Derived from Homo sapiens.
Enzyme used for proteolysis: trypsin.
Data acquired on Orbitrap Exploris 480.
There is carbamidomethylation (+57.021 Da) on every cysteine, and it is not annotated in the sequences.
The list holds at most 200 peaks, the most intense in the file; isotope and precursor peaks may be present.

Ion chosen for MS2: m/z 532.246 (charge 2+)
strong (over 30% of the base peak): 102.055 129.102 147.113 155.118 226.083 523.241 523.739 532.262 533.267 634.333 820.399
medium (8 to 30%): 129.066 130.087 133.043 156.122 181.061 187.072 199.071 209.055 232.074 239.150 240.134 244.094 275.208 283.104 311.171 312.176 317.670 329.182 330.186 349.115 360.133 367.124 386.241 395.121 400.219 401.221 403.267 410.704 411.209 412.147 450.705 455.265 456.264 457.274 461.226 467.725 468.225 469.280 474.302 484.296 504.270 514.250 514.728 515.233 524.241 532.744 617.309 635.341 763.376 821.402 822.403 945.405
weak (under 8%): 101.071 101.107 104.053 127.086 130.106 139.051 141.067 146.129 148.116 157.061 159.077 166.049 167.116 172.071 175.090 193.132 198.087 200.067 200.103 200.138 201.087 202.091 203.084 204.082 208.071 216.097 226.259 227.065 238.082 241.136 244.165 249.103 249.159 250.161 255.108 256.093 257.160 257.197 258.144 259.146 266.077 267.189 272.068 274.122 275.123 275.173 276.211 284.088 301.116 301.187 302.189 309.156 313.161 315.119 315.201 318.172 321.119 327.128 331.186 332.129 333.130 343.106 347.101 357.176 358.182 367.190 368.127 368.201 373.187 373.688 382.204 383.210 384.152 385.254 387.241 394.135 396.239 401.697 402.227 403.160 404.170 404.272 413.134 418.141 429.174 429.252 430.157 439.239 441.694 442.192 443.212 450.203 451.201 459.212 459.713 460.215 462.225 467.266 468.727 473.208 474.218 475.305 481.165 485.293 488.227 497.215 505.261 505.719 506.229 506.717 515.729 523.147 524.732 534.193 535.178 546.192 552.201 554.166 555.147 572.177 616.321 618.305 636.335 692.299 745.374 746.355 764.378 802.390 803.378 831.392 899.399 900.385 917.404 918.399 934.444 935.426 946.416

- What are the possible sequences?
  ENGECAQKK
Assignment confidence: confident, 99%

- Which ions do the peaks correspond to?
  y7 (820.399) | y1-H2O (129.102) | a1 (102.055) | y5 (634.333) | prec-H2O(2+) (523.241) | b2-H2O (226.083) | prec-H2O(2+) M+1 (523.739) | y1 (147.113) | y2 (275.208) | y1-NH3 (130.087) | y7 M+1 (821.402) | y4 (474.302) | y7(2+) (410.704) | b3-H2O (283.104) | imm C(cam) (133.043) | internal GE (187.072) | y5 M+1 (635.341) | prec-H2O(2+) M+2 (524.241) | b4-H2O (412.147) | internal CAQ (360.133) | y8(2+) (467.725) | y3-NH3 (386.241) | y5(2+) (317.670) | y6 (763.376) | b2 (244.094) | y3 (403.267) | y7(2+) M+1 (411.209) | y7 M+2 (822.403) | y4-NH3 (457.274) | internal CA (232.074) | y5-NH3 (617.309) | y8(2+) M+1 (468.225) | y8-NH3(2+) (459.212) | internal QK (257.160) | y6-H2O(2+) (373.187) | b3-NH3 (284.088) | y1-H2O M+1 (130.106) | y4 M+1 (475.305) | y2-H2O (257.197) | y3-H2O (385.254) | y8 (934.444) | internal AQ (200.103) | internal GEC (347.101) | internal GE-CO (159.077) | b2-NH3 (227.065) | a2 (216.097) | y5(2+) M+1 (318.172) | y7-NH3 (803.378) | y6 M+1 (764.378) | imm Q (101.071) | y8-NH3(2+) M+1 (459.713) | y3-NH3 M+1 (387.241) | y7-H2O (802.390) | b5-H2O (572.177) | internal CA-CO (204.082) | b4-NH3 (413.134) | imm K (101.107) | internal NG (172.071) | b3 (301.116) | y1 M+1 (148.116) | y6-H2O(2+) M+1 (373.688) | y2 M+1 (276.211) | internal GECA (418.141) | y8-NH3(2+) M+2 (460.215) | y6-H2O (745.374) | y8(2+) M+2 (468.727) | y6-NH3 (746.355) | y3 M+1 (404.272) | b4 (430.157) | internal CAQK (488.227) | y7-H2O(2+) (401.697) | y5-NH3(2+) (309.156)

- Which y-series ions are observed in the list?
  y1, y2, y3, y4, y5, y6, y7 and y8.

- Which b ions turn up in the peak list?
  b2, b3 and b4.

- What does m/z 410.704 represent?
  The peak at m/z 410.704 is y7(2+): the last 7 residues (GECAQKK), charge 2+.